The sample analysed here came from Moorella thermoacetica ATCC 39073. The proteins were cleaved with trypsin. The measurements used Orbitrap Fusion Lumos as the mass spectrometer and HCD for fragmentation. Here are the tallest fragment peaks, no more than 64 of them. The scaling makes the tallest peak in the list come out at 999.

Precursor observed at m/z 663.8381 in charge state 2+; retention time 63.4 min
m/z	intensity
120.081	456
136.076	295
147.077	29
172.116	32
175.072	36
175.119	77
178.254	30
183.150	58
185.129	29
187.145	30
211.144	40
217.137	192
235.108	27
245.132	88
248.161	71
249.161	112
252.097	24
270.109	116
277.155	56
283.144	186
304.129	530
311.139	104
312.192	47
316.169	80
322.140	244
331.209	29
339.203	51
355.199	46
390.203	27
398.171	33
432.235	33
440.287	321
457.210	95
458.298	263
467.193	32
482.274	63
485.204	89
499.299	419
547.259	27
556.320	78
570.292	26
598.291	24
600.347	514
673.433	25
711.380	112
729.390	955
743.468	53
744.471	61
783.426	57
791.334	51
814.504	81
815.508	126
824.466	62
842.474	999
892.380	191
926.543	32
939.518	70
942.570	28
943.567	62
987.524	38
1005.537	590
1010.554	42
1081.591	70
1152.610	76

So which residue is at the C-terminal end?
Arginine (R)

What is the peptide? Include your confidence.
SSFYLETPAGVR
Estimated confidence: 99%
Other contenders: -

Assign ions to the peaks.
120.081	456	immonium F
136.076	295	immonium Y
147.077	29	a2
172.116	32	?
175.072	36	b2
175.119	77	y1
178.254	30	?
183.150	58	?
185.129	29	?
187.145	30	?
211.144	40	?
217.137	192	?
235.108	27	internal SF
245.132	88	?
248.161	71	?
249.161	112	internal YL-CO
252.097	24	?
270.109	116	?
277.155	56	internal YL
283.144	186	internal FY-CO
304.129	530	b3-H2O
311.139	104	internal FY
312.192	47	?
316.169	80	?
322.140	244	b3
331.209	29	y3
339.203	51	?
355.199	46	?
390.203	27	?
398.171	33	internal SFY
432.235	33	?
440.287	321	?
457.210	95	a4
458.298	263	?
467.193	32	b4-H2O
482.274	63	y5-NH3
485.204	89	b4
499.299	419	y5
547.259	27	?
556.320	78	?
570.292	26	a5
598.291	24	b5
600.347	514	y6
673.433	25	?
711.380	112	y7-H2O
729.390	955	y7
743.468	53	?
744.471	61	?
783.426	57	?
791.334	51	?
814.504	81	?
815.508	126	?
824.466	62	y8-H2O
842.474	999	y8
892.380	191	?
926.543	32	?
939.518	70	?
942.570	28	?
943.567	62	?
987.524	38	y9-H2O
1005.537	590	y9
1010.554	42	?
1081.591	70	?
1152.610	76	y10